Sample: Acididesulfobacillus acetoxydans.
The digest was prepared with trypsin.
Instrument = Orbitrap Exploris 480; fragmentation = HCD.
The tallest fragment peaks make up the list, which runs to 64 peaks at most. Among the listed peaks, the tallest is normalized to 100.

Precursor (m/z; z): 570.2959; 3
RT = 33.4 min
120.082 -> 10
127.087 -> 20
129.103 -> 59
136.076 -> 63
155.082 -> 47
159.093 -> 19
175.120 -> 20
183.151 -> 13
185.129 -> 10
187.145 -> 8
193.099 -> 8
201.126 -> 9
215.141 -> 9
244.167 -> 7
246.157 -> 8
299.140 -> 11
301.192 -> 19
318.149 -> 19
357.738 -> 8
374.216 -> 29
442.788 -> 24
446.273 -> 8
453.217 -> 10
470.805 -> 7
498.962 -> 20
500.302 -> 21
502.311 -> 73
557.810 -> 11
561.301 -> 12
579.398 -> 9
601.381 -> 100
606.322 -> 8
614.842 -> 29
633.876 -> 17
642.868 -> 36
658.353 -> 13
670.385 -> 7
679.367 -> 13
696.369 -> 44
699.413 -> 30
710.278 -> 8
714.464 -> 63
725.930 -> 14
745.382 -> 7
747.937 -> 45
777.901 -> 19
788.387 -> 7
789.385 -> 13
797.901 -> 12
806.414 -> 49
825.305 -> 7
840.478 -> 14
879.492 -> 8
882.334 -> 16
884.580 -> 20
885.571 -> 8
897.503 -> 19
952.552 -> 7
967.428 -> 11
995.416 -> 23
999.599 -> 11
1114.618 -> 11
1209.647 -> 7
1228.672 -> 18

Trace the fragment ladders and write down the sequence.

Since the precursor at m/z 570.2959 has charge 3+, its neutral mass is 1707.866 Da.

y ladder from the C-terminus, baseline water + proton = 19.018:
y1 175.120: +156.102 = R
y2 246.157: +71.037 = A
y3 374.216: +128.059 = Q
y4 502.311: +128.095 = K
y5 601.381: +99.070 = V
y6 714.464: +113.083 = L/I
y8 884.580: +170.116 = a gap that could be A + V, or G + L/I
y9 999.599: +115.019 = D
y10 1114.618: +115.019 = D
y11 1228.672: +114.054 = N
End of the y ladder to MH+: 480.20 = an unread stretch

We read the b series from the N-terminus, starting from a proton (1.007):
b2 155.082: +154.075 = a gap that could be G + P
b3 318.149: +163.067 = Y
b ion 710.278: +392.129 = an unread stretch
b ion 825.305: +115.027 = D
b ion 882.334: +57.029 = G
b ion 995.416: +113.082 = L/I

b 318.149 plus y 1228.672 differs from the neutral mass plus two protons by 163.06 = Y

Result: <gap 154.075>YYNDDGLLVKQAR, incomplete where a mass is shown. Mass does not tell L from I, so L stands for either.

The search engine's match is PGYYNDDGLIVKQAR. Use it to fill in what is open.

PG weighs 154.074, for the gap of 154.075.
Peptide mass: 1707.858 Da (calculated).

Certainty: 0.99
Assignments: 175.120 [y1], 246.157 [y2], 374.216 [y3], 502.311 [y4], 601.381 [y5], 301.192 [y5++], 714.464 [y6], 357.738 [y6++], 884.580 [y8], 442.788 [y8++], 999.599 [y9], 500.302 [y9++], 1114.618 [y10], 557.810 [y10++], 1228.672 [y11], 614.842 [y11++], 696.369 [y12++], 777.901 [y13++], 806.414 [y14++], 155.082 [b2], 318.149 [b3], 710.278 [b6], 825.305 [b7], 882.334 [b8], 995.416 [b9], 606.322 [y11-NH3++], 797.901 [y14-NH3++], 127.087 [a2], 136.076 [imm Y]